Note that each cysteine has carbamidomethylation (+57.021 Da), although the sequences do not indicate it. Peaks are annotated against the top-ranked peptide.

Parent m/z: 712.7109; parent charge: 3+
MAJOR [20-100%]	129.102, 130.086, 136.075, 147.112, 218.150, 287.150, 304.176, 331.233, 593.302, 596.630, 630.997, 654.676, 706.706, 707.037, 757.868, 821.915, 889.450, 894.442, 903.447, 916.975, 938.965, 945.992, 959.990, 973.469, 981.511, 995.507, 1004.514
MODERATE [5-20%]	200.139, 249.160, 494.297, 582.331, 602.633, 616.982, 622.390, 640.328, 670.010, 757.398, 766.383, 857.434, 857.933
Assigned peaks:
| m/z | ion |
|---|---|
| 959.990 | b16(2+) |
| 995.507 | b17(2+) |
| 757.868 | b13(2+) |
| 218.150 | y2 |
| 129.102 | y1-18 |
| 821.915 | b14(2+) |
| 903.447 | b15(2+) |
| 707.037 | precursor-17(3+) |
| 147.112 | y1 |
| 916.975 | y16(2+) |
| 287.150 | b2-17 |
| 706.706 | precursor-18(3+) |
| 304.176 | b2 |
| 894.442 | b15-18(2+) |
| 130.086 | y1-17 |
| 973.469 | b8 |
| 331.233 | y3 |
| 136.075 | Y immonium |
| 757.398 | b6 |
| 200.139 | y2-18 |
| 622.390 | y5 |
| 582.331 | y10(2+) |
| 494.297 | y4 |
Peptide: FRPLNESEVNRGDKYIAK (90%)
Modifications: none
Chemical formula: C94H150N28O29
Calculated mass: 2135.1124 Da
Protein match: Kinesin-1 heavy chain (KIF5B, P33176)
Species: Homo sapiens
Order taken from the database: F1-R2, P3-E6, S7-E8, V9-D13

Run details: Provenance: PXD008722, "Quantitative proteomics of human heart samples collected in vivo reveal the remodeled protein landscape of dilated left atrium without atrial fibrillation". Organism(s): Homo sapiens. Experimental condition: material: right atrium biopsy; clinical group: mitral valve regurgitation; fraction: 3. Enzyme used for proteolysis: trypsin. These are HCD spectra acquired on Q Exactive.